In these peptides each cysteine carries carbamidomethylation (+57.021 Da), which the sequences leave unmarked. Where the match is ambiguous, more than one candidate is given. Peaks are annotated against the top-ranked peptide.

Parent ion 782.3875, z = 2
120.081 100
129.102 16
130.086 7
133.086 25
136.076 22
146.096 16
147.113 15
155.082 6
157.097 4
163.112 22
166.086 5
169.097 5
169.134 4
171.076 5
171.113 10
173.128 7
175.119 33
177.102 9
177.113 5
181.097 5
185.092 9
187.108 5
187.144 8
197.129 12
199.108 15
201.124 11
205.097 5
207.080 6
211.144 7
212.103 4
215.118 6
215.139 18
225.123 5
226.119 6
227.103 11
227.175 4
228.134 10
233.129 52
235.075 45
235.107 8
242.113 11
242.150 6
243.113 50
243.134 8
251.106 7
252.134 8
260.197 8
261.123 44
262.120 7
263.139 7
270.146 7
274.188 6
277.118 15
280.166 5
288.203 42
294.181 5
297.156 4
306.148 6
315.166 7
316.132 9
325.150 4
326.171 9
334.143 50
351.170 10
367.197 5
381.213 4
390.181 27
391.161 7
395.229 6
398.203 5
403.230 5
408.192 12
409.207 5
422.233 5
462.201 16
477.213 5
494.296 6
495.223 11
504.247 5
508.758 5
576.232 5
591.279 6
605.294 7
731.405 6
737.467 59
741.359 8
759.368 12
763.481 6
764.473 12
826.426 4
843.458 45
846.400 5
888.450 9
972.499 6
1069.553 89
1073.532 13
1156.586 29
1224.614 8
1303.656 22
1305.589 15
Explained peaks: y1 +R at 175.119 | y2 +I at 288.203 | y3 +D at 403.230 | y7 at 843.458 | y7^2 at 422.233 | y8 +E at 972.499 | y9 +P at 1069.553 | y10 +S at 1156.586 | y11 +F at 1303.656 | b2 +[+26.0157]-FS at 261.123 | b3 +F at 408.192 | b4 +S at 495.223 | y7-NH3 at 826.426 | b2-H2O at 243.113 | b3-H2O at 390.181 | b4-H2O at 477.213 | a1 at 146.096 | a2 at 233.129 | int. SP-CO at 157.097 | int. PT-CO at 171.113 | int. PT-H2O at 181.097 | int. SP at 185.092 | int. TL-CO at 187.144 | int. TL-H2O at 197.129 | int. PT at 199.108 | int. TL at 215.139 | int. LE-H2O at 225.123 | int. PE at 227.103 | int. SF at 235.107 | int. LE at 243.134 | imm F at 120.081
Possible peptides:
- [+26.0157]-FSFSPEPTLEDIR (moderate, 75%)
Neutral mass: 1562.760 Da

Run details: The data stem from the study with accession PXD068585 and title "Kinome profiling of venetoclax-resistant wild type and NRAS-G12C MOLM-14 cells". The sample was prepared from Homo sapiens. Protease used: trypsin. Instrument: Q Exactive HF; fragmentation: HCD.